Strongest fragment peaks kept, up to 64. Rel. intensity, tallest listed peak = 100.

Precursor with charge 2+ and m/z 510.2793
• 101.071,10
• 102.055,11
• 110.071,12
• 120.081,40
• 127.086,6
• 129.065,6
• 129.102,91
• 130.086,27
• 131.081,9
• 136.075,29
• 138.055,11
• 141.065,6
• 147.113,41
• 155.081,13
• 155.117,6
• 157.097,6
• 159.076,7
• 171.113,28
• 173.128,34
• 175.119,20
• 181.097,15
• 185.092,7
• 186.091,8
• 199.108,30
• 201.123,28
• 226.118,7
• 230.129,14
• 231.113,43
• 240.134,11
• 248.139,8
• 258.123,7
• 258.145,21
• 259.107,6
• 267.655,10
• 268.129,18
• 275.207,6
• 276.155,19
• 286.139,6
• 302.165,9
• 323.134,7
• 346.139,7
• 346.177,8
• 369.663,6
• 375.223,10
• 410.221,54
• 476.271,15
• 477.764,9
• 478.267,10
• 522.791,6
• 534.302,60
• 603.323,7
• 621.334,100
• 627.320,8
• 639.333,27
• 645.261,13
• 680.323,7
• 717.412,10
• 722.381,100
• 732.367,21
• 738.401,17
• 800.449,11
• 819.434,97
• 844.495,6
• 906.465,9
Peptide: LSPTSPVYR
Match probability: 99%
Other contenders: none in contention
Mods: none; Formula: C46H74N12O14; Bond coverage: 6 of 8; Species: Homo sapiens
Fragment matches:
* 136.075 = imm Y
* 157.097 = internal SP-CO
* 171.113 = internal PT-CO
* 173.128 = a2
* 175.119 = y1
* 181.097 = internal PT-H2O
* 185.092 = internal SP
* 199.108 = internal PT
* 201.123 = b2
* 267.655 = y4++
* 268.129 = internal SPT-H2O
* 286.139 = internal SPT
* 302.165 = y5-H2O++
* 410.221 = y7++
* 534.302 = y4
* 603.323 = y5-H2O
* 621.334 = y5
* 722.381 = y6
* 819.434 = y7
* 906.465 = y8
Probably mixed in: QFSANDKVYTVEK, 3+, precursor 510.26. Ions: y1 147.113, y2 276.155, y3 375.223, y4 476.271, y5 639.333, y6 738.401

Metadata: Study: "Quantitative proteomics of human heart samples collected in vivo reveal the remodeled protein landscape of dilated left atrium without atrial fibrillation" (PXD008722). Taxonomy: Homo sapiens. Recorded for this sample: material: right atrium biopsy; clinical group: mitral valve regurgitation; fraction: 12. Enzyme used for proteolysis: trypsin. Instrument = Q Exactive; fragmentation = HCD.